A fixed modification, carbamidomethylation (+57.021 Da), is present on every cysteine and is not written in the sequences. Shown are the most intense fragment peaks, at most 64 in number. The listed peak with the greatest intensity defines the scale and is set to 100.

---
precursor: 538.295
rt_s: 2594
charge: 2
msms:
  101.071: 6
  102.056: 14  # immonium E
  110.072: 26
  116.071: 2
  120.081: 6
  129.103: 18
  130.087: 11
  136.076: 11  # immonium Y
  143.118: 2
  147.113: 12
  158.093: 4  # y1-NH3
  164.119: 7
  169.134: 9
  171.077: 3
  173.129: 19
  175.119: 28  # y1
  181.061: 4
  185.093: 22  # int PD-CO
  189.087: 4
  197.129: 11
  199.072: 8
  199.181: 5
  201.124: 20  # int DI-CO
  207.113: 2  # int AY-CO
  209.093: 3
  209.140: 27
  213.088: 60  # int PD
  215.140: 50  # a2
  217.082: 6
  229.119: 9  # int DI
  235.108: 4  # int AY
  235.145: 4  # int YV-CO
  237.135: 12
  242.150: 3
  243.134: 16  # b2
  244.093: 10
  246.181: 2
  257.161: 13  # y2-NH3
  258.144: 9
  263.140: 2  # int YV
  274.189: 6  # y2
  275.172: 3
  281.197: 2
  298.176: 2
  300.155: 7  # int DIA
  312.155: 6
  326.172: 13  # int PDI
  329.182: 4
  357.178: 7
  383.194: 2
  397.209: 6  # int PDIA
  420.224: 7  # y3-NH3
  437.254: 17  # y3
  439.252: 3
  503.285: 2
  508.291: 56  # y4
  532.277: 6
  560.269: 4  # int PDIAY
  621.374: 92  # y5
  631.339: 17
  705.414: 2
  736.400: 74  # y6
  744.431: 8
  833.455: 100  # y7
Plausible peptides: {"IEPDIAYVR": 0.99}
Molecular formula: C49H78N12O15
Calculated monoisotopic mass: 1074.5710 Da
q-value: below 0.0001
Order taken from the database: I1-E2

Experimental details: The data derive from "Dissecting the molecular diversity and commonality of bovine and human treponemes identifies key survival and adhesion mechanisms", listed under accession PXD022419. The sample: material: cell pellet. Protein digestion was performed with trypsin. What were the spectra measured on? Q Exactive.